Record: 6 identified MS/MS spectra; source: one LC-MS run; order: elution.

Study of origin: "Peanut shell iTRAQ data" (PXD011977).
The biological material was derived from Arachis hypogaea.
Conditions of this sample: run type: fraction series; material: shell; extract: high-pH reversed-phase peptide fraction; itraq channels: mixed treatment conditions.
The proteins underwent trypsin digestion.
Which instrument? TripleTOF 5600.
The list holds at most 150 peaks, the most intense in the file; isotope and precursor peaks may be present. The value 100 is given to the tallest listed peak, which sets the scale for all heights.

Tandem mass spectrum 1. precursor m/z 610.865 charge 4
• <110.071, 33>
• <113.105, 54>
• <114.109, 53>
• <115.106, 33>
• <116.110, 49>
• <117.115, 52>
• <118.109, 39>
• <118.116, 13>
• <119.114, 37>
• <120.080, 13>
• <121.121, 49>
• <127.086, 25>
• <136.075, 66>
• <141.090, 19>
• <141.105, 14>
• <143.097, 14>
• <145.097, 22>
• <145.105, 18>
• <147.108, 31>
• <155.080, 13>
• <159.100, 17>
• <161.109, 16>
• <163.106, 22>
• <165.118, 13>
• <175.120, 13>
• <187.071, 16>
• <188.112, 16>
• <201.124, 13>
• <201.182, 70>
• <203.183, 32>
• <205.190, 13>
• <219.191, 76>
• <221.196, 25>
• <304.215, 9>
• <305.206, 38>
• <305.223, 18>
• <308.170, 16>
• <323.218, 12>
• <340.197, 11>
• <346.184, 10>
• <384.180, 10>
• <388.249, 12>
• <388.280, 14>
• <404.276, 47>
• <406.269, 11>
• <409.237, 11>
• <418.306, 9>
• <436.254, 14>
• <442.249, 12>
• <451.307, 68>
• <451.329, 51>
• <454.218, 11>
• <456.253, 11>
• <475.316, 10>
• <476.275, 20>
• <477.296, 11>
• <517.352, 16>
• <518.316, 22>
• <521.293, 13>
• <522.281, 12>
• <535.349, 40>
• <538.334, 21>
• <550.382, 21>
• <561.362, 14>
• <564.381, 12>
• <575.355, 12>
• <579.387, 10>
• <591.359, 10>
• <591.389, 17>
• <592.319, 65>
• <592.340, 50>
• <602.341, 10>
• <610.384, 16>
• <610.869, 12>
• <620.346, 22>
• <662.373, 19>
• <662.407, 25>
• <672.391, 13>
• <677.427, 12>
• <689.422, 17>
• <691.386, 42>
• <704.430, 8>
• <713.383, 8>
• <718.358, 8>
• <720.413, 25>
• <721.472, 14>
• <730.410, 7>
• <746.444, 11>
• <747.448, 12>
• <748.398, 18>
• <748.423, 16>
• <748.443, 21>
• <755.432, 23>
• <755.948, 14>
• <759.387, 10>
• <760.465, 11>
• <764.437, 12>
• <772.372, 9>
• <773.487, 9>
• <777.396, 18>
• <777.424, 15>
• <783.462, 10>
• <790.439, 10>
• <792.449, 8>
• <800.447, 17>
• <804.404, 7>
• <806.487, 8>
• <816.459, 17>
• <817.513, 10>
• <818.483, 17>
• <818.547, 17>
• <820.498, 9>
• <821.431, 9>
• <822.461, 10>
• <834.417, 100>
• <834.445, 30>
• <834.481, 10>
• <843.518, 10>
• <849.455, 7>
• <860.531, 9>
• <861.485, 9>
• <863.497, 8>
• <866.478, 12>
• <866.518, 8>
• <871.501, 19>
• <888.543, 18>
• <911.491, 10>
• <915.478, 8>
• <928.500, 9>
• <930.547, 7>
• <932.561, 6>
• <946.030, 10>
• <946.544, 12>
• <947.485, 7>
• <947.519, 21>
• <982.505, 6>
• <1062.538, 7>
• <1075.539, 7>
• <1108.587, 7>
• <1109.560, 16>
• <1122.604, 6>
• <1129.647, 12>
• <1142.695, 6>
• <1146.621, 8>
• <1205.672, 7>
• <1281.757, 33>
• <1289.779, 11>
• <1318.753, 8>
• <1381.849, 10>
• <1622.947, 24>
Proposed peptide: [+304.2054]-TADVTGK[+304.2054]VELPGNVK[+304.2054] - high, 90%
Ions assigned: 451.307 y1; 592.319 b3; 113.105 tag reporter; 114.109 tag reporter; 117.115 tag reporter; 121.121 tag reporter; 116.110 tag reporter; 691.386 b4; 118.109 tag reporter; 119.114 tag reporter; 115.106 tag reporter; 1281.757 b7; 1622.947 b10; 755.432 b9++; 550.382 y2; 118.116 tag reporter; 477.296 b2; 946.030 b13++; 866.518 y11-H2O++; 704.430 y4-NH3; 849.455 b6

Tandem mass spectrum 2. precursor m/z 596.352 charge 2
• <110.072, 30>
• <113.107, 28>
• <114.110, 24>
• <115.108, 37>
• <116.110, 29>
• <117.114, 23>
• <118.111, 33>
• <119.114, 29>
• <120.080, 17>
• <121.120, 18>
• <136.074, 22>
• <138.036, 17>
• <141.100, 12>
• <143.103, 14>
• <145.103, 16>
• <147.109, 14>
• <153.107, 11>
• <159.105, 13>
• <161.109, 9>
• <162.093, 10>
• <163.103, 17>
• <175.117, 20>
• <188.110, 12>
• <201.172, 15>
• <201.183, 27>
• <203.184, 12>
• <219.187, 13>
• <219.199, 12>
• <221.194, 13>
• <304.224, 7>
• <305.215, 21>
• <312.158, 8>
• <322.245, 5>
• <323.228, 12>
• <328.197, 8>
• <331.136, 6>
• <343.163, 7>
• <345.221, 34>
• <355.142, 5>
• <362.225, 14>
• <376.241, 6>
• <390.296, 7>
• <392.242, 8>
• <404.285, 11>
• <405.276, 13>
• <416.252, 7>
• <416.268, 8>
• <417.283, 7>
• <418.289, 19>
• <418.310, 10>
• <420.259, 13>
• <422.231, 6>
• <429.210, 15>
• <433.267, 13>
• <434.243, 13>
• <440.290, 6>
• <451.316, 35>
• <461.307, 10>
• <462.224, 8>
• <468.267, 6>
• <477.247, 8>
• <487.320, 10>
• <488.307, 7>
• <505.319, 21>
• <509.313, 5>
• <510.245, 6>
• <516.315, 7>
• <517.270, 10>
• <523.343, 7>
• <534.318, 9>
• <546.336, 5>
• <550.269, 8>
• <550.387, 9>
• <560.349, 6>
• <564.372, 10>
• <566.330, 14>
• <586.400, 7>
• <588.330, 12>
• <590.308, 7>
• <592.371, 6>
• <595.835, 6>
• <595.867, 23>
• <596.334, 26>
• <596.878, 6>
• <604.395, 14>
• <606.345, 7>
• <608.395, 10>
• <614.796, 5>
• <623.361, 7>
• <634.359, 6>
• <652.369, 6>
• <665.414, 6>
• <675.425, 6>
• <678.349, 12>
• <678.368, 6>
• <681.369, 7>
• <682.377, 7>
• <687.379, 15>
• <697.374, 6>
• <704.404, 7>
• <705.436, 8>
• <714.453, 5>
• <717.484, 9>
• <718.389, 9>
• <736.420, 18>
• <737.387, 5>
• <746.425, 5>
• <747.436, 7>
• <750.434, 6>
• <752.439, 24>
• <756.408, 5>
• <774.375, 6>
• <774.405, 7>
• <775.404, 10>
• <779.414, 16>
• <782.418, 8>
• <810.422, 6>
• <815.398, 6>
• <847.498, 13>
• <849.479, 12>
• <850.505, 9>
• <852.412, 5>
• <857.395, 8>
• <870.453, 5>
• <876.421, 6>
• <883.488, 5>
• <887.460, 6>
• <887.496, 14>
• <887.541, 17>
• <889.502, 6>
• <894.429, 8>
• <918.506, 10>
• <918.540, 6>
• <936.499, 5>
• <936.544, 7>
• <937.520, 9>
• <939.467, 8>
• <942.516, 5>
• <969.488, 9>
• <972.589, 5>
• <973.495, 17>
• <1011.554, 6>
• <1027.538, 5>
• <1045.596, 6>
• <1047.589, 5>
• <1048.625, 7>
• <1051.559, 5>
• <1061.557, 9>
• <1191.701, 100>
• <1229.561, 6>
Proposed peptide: [+304.2054]-LSVAGDLGR - high, 90%
Ions assigned: 115.108 tag reporter; 345.221 y3; 118.111 tag reporter; 116.110 tag reporter; 119.114 tag reporter; 113.107 tag reporter; 114.110 tag reporter; 117.114 tag reporter; 505.319 b2; 175.117 y1; 418.289 b1; 121.120 tag reporter; 687.379 y7; 604.395 b3; 487.320 b2-H2O; 517.270 y5; 328.197 y3-NH3; 774.405 y8; 390.296 a1; 675.425 b4; 756.408 y8-H2O; 714.453 b5-H2O

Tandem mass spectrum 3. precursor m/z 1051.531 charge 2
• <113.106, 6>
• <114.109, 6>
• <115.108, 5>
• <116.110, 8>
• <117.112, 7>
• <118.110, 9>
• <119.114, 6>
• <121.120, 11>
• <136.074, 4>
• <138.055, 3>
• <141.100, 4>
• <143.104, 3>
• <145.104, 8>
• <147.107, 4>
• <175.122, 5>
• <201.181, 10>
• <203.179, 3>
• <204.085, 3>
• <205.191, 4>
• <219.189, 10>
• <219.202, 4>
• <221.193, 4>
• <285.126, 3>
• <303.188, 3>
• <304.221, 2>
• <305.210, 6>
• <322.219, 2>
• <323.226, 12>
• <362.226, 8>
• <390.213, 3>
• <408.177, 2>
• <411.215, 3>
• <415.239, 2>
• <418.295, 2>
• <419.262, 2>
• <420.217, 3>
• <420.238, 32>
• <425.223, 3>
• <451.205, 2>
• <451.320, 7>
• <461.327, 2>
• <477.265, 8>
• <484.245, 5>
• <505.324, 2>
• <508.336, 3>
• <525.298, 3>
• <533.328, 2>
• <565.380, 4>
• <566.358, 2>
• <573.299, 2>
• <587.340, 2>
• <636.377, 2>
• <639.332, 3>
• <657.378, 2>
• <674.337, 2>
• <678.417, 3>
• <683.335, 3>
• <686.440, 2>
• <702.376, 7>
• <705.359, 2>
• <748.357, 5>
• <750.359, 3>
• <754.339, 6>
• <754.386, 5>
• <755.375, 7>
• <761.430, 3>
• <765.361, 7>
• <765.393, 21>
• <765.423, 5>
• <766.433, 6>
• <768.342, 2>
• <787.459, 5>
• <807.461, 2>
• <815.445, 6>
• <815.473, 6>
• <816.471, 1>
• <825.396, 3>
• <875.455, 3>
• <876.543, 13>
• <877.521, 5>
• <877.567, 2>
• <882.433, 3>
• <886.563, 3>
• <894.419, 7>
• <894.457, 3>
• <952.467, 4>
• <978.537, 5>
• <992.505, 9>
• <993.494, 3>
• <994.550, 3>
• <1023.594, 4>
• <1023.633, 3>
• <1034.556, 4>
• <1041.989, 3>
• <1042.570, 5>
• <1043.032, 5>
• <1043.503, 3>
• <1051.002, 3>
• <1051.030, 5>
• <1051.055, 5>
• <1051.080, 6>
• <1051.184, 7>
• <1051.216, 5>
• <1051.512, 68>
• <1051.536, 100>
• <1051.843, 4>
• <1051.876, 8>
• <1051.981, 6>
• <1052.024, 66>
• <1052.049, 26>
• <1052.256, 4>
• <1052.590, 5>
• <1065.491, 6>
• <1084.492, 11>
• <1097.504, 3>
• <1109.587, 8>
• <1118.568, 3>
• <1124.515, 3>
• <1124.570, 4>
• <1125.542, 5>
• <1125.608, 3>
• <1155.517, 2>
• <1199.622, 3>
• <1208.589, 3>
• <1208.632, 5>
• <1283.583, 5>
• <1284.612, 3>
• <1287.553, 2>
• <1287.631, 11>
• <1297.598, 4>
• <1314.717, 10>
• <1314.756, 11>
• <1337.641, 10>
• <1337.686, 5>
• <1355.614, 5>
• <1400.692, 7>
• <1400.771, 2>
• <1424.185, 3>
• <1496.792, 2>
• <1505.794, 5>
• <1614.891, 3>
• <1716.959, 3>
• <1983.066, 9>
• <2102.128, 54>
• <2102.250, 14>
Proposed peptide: [+304.2054]-DGPQLYMVEPSGVSYR - very high, 99%
Ions assigned: 1051.536 prec++; 420.238 b1; 765.393 y7; 1287.631 y11; 121.120 tag reporter; 118.110 tag reporter; 116.110 tag reporter; 477.265 b2; 117.112 tag reporter; 894.419 y8; 1400.692 y12; 702.376 b4; 114.109 tag reporter; 119.114 tag reporter; 113.106 tag reporter; 815.445 b5; 1337.686 b9; 175.122 y1; 748.357 y7-NH3; 978.537 b6; 1208.632 b8; 787.459 a5; 1043.032 prec-NH3++; 115.108 tag reporter; 136.074 imm(Y); 425.223 y3; 993.494 y9

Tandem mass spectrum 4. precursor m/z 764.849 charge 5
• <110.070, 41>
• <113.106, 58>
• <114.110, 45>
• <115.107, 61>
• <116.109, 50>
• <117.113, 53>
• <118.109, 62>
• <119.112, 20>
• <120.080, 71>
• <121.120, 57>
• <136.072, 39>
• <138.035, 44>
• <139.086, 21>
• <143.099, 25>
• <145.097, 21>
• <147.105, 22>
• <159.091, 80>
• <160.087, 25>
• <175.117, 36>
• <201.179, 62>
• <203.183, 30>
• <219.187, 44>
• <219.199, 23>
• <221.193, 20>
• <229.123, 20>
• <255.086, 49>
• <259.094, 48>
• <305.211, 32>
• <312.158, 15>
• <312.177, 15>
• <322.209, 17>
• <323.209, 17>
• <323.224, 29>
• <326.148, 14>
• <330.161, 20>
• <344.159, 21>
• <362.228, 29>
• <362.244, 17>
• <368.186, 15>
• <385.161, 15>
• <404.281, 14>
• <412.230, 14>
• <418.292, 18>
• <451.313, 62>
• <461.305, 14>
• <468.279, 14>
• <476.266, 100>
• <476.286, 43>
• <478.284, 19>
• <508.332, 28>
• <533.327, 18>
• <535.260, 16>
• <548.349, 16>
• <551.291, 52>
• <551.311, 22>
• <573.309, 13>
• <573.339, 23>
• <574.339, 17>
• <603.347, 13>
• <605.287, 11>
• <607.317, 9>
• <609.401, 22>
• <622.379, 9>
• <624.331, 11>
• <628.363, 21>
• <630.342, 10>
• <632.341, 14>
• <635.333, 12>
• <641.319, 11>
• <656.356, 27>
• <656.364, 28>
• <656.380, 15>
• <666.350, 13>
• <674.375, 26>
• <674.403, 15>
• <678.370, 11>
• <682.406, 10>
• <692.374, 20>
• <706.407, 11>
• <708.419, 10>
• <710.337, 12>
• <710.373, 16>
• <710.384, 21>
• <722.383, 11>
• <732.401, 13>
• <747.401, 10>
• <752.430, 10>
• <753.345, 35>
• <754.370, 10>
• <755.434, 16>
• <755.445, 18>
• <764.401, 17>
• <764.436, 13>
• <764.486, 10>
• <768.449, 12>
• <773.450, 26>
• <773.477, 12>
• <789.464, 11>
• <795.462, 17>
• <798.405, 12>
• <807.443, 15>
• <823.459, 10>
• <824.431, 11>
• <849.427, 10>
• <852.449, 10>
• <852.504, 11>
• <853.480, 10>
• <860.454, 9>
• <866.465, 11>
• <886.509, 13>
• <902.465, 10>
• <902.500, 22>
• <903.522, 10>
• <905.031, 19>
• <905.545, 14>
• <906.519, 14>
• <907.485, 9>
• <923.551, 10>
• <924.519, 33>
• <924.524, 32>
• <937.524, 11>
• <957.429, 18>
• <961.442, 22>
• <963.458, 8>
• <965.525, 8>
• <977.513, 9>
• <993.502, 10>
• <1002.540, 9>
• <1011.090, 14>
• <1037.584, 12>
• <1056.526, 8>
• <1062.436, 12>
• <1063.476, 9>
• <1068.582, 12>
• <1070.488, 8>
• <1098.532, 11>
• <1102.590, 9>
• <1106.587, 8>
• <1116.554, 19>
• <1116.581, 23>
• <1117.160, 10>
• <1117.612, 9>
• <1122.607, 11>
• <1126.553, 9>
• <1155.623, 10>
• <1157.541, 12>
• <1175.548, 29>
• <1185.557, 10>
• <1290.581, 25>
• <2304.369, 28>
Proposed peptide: [+304.2054]-GPNHLTPEILK[+304.2054]PDVIAPGVNILAGWTGK[+304.2054] - high, 90%
Ions assigned: 159.091 imm(W); 451.313 y1; 118.109 tag reporter; 115.107 tag reporter; 113.106 tag reporter; 121.120 tag reporter; 117.113 tag reporter; 116.109 tag reporter; 114.110 tag reporter; 110.070 imm(H); 924.519 b6; 305.211 tag ion; 362.228 b1; 508.332 y2; 2304.369 b16; 573.339 b3; 710.384 b4; 119.112 tag reporter; 692.374 b4-H2O; 905.031 b11++; 795.462 y4; 574.339 b3 isotope; 674.403 b13+++; 1011.090 b13++; 906.519 b6-H2O; 412.230 b5++; 632.341 b9++; 852.504 y5; 1117.160 b15++; 823.459 b5; 907.485 b6-NH3

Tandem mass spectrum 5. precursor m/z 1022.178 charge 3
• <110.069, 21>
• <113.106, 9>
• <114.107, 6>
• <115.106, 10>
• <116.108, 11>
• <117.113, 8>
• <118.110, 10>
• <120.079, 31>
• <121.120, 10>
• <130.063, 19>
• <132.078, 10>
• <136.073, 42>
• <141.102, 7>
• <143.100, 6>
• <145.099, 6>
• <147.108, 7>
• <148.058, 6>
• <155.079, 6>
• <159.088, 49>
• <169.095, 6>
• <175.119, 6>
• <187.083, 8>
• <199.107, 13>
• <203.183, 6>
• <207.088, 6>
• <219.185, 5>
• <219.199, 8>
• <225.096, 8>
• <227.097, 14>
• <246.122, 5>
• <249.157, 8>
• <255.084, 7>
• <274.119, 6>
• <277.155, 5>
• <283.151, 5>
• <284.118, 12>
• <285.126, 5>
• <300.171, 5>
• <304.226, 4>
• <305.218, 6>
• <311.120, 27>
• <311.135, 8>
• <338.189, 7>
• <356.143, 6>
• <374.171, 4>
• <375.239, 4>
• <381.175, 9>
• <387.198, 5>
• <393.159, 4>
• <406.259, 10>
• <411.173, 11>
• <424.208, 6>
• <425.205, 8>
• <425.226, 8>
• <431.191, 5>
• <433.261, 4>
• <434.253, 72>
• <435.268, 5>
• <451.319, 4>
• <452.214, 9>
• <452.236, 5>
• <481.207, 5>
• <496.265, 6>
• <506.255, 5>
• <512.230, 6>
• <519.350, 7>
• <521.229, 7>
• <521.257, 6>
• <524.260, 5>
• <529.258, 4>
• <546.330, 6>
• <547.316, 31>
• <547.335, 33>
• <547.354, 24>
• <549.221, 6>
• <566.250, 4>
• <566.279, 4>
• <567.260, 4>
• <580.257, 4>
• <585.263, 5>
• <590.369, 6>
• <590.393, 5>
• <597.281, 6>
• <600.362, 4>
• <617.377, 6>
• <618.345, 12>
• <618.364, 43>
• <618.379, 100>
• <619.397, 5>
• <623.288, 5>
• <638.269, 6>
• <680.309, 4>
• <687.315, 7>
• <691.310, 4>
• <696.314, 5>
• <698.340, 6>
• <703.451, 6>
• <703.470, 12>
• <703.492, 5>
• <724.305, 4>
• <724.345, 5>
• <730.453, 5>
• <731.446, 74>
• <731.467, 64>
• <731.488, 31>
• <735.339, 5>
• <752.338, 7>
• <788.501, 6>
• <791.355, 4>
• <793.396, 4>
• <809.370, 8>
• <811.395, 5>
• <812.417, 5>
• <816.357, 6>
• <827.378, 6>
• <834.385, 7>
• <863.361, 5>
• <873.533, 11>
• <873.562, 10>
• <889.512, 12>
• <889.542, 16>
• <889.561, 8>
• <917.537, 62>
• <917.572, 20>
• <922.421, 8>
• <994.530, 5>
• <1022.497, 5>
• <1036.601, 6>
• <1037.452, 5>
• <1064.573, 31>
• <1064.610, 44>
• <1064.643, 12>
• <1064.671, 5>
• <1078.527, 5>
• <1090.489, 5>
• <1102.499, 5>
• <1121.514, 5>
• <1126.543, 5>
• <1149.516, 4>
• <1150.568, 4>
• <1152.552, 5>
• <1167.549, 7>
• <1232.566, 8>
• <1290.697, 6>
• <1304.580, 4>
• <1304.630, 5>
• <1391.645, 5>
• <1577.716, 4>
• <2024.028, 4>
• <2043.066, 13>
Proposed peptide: [+304.2054]-EIALWFPEGPANWQSSLHSWIYE - very high, 99%
Ions assigned: 618.379 b3; 434.253 b1; 731.467 b4; 917.537 b5; 1064.610 b6; 136.073 imm(Y); 547.335 b2; 311.120 y2; 110.069 imm(H); 889.542 a5; 411.173 internal-HSW; 116.108 tag reporter; 115.106 tag reporter; 118.110 tag reporter; 121.120 tag reporter; 406.259 a1; 452.214 internal-PEGPA; 113.106 tag reporter; 381.175 internal-PEGP; 117.113 tag reporter; 1232.566 y10-NH3; 834.385 y6; 519.350 a2; 1167.549 y19++; 424.208 y3; 816.357 y6-H2O; 114.107 tag reporter; 148.058 y1; 1290.697 b8; 597.281 internal-PANWQ; 590.393 a3; 431.191 internal-FPEG; 1121.514 y9; 524.260 internal-LHSW; 374.171 internal-FPE; 600.362 b3-H2O

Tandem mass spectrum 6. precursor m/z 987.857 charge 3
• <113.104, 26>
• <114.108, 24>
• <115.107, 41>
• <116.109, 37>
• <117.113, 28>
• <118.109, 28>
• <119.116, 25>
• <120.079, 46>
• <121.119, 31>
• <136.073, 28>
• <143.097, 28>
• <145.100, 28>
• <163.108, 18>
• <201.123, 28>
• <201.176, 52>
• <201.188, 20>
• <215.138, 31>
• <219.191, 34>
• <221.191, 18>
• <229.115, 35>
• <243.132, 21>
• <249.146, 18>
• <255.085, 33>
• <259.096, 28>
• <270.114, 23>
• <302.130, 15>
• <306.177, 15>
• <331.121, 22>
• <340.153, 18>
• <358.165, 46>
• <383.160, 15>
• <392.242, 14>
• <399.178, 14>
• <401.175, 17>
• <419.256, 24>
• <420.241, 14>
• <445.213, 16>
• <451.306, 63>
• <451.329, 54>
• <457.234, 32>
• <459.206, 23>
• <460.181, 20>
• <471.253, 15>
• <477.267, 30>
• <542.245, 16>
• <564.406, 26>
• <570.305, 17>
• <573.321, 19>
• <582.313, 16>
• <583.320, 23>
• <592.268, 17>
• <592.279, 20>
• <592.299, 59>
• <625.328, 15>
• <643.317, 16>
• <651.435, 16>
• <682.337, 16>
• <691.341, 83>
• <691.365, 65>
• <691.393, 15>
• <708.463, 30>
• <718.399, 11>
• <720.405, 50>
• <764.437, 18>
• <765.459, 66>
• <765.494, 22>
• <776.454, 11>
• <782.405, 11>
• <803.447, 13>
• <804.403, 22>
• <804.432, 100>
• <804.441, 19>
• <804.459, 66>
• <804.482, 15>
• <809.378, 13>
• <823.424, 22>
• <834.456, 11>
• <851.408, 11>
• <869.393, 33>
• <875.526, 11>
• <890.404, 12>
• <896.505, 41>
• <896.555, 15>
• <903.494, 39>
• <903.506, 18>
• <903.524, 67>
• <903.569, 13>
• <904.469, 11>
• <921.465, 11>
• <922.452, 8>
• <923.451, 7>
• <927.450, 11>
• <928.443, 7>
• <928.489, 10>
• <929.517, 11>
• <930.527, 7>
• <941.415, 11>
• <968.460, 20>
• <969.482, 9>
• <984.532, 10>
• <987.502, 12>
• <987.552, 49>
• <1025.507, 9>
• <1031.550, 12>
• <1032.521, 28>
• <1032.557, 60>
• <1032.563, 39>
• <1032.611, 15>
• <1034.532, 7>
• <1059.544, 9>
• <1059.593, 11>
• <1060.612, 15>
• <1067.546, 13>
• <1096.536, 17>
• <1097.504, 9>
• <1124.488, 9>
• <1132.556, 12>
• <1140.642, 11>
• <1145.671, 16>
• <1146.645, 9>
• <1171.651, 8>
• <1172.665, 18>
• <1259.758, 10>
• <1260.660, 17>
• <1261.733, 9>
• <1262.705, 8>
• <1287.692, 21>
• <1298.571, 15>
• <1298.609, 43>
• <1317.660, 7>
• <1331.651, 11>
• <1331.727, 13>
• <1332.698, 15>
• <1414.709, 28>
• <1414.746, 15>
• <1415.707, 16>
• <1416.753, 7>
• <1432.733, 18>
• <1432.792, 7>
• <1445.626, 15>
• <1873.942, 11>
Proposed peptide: [+304.2054]-GDDVIVELDATLEDLYMGGSLK[+304.2054] - very high, 99%
Ions assigned: 691.365 b4; 1032.557 b7; 896.505 y6; 115.107 tag reporter; 116.109 tag reporter; 121.119 tag reporter; 477.267 b2; 708.463 y4; 118.109 tag reporter; 117.113 tag reporter; 136.073 imm(Y); 113.104 tag reporter; 564.406 y2; 119.116 tag reporter; 114.108 tag reporter; 1287.692 y9; 592.279 b3; 804.441 b5; 1432.733 b11; 903.506 b6; 1172.665 y8; 1260.660 b9; 651.435 y3; 1414.746 b11-H2O; 1059.593 y7; 1416.753 y10